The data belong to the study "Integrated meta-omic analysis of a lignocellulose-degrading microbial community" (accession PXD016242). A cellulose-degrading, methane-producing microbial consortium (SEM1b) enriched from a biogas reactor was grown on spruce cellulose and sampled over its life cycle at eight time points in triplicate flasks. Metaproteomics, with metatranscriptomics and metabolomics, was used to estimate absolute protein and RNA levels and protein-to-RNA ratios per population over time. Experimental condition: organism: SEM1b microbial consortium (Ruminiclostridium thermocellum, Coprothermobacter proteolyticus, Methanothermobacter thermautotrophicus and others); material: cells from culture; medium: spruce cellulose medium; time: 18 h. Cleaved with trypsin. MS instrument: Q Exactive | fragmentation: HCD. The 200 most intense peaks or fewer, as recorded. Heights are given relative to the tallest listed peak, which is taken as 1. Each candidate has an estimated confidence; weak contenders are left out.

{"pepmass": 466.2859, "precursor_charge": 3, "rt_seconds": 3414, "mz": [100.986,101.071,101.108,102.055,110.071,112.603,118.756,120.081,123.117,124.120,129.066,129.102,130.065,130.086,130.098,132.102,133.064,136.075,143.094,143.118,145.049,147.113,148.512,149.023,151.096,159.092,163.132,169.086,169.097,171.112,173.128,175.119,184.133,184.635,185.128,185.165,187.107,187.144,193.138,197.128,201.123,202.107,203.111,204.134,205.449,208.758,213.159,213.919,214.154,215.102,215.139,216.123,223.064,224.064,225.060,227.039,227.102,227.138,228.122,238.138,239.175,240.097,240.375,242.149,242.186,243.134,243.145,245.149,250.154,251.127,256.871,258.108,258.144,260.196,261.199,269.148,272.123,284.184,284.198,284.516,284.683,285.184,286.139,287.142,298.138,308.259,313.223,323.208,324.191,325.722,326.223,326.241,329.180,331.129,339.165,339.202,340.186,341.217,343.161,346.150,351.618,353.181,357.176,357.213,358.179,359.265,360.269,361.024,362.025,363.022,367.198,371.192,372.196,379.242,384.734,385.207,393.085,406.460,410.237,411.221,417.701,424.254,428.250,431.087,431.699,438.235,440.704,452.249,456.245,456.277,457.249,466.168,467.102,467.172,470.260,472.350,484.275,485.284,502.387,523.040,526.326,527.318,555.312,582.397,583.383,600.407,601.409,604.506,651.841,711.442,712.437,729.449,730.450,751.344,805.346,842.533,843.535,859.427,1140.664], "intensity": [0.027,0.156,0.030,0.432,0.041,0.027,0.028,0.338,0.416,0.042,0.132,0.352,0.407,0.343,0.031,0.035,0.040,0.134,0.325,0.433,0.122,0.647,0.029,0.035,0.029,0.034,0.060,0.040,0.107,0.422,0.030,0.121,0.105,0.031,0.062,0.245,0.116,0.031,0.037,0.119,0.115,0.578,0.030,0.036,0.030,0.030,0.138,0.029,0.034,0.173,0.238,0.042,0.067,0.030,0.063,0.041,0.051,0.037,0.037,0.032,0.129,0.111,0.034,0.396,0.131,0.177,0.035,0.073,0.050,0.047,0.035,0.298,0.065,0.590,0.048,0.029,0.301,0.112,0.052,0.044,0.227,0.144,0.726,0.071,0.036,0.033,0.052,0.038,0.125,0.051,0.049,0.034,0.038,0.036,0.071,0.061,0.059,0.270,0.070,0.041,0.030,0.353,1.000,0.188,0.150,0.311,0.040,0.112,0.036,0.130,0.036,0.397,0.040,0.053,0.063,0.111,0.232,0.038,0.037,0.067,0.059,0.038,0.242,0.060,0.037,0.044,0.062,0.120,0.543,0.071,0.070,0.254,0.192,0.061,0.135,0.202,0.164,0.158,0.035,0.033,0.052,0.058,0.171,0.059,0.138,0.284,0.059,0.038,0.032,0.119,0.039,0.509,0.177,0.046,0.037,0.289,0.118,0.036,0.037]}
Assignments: 357.176 = int(DGLA), 286.139 = int(DGL), 147.113 = y1, 260.196 = y2, 456.245 = b5, 729.449 = y6, 102.055 = imm. E, 371.192 = int(LEQ), 242.149 = int(GLA), 353.181 = int(LEQ-H2O), 129.102 = y1-H2O, 130.086 = y1-NH3, 359.265 = y3, 272.123 = b3, 842.533 = y7, 600.407 = y5, 341.217 = int(QLV), 428.250 = a5, 472.350 = y4, 357.213 = a4, 730.450 = y6 13C, 215.102 = b2, 555.312 = b6, 484.275 = int(LEQL), 101.071 = imm. Q, 358.179 = int(DGLA) 13C, 583.383 = y5-NH3, 470.260 = int(VLEQ), 242.186 = y2-H2O, 711.442 = y6-H2O, 843.535 = y7 13C, 187.107 = a2, 385.207 = b4, 287.142 = int(DGL) 13C, 457.249 = b5 13C, 601.409 = y5 13C, 527.318 = a6, 284.198 = int(LAV), 261.199 = y2 13C, 438.235 = b5-H2O, 372.196 = int(LEQ) 13C, 360.269 = y3 13C, 367.198 = b4-H2O, 326.241 = int(LVL), 101.108 = imm. K
Peptide call: VDGLAVLEQLVLK
Confidence in the match: 0.99
Mods: none
Monoisotopic mass: 1395.8337 Da
Backbone bonds with an ion: 11 of 12
Source protein: DNA-binding transcriptional regulator NtrC (COPRO5265_0370, B5Y7I9)
Protein positions: 75-87
Species: Coprothermobacter proteolyticus
Precursor neutral mass: 1395.836 Da
Order taken from the database: V1-D2